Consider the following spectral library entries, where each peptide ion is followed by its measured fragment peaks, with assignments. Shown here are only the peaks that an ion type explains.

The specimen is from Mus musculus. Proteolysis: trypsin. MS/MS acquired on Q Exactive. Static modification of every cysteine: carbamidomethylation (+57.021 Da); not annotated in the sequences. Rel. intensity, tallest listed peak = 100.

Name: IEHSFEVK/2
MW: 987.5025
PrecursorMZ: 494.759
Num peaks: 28
72.0810 18 immonium V
84.0810 37 immonium K-NH3
86.0964 100 immonium L/I
102.0553 7 immonium E
110.0716 76 immonium H
129.1022 46 y1-H2O+
130.0861 46 y1-NH3+
147.1132 53 y1+
215.1392 40 a2+
225.0987 18 HS internal
235.1088 11 SF internal
243.1331 15 b2+
246.1826 54 y2+
267.1093 17 EH internal
364.1483 17 SFE internal
364.6896 11 y6-H2O++
373.6920 54 y6++
380.1904 13 b3+
429.2153 23 y7-H2O++
429.7112 4 y7-NH3++
438.2180 6 y7++
467.2307 4 b4+
501.2108 28 EHSF internal
522.2986 6 y4+
609.3317 31 y5+
743.3378 12 b6+
746.3897 32 y6+
875.4196 14 y7+
Est. probability: 0.99

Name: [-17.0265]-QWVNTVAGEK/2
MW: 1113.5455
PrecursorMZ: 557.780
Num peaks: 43
84.0443 7 a1+
84.0808 18 immonium K-NH3
87.0552 5 immonium N
102.0551 8 immonium E
129.1020 24 y1-H2O+
130.0858 20 y1-NH3+
147.1127 29 y1+
159.0917 5 immonium W
171.1123 2 VA internal
173.1281 4 TV-CO internal
188.1024 4 NT-CO internal
198.0859 8 NT-H2O internal
201.1235 6 TV internal
214.1181 18 VN internal
216.0963 18 NT internal
258.1078 6 AGE internal
258.1422 16 y2-H2O+
270.1236 55 a2+
276.1526 11 y2+
280.1071 17 b2-H2O+
298.1157 38 b2+
315.1686 15 y3-H2O+
329.1799 4 TVAG internal
333.1762 52 y3+
350.6831 5 y7-H2O++
351.1696 2 y7-NH3++
369.1882 12 a3+
386.2021 8 y4-H2O+
397.1870 12 b3+
404.2107 92 y4+
503.2775 44 y5+
511.2214 2 b4+
586.3170 5 y6-H2O+
594.2628 20 b5-H2O+
604.3243 51 y6+
612.2767 7 b5+
693.3317 2 b6-H2O+
700.3652 30 y7-H2O+
701.3494 49 y7-NH3+
718.3755 100 y7+
799.4233 4 y8-H2O+
800.4126 12 y8-NH3+
817.4330 16 y8+
Est. probability: 0.99